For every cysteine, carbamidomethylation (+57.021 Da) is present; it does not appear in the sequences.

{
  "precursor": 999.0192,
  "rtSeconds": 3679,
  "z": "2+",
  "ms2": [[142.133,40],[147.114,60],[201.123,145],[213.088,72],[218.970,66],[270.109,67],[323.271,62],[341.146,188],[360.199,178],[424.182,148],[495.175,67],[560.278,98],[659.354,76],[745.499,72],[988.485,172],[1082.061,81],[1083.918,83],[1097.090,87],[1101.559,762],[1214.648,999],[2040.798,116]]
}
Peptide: DLPDGATIILTNNVAEQGR
Confidence: strong, 90%
Formula: C84H141N25O31 | Monoisotopic mass: 1996.0225 Da | Cleavages seen: 6 of 18 | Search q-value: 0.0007 | Stretches of unproven order: D1-I8, T11-N13, A15-E16, Q17-R19
Annotated peaks: 1214.648 (y11) | 1101.559 (y10) | 341.146 (internal PDGA) | 360.199 (y3) | 988.485 (y9) | 201.123 (a2) | 560.278 (y5) | 659.354 (y6) | 213.088 (internal PD) | 270.109 (internal PDG)

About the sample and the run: Proteomics-type runs of Bacillus samples. Protein cleavage by trypsin.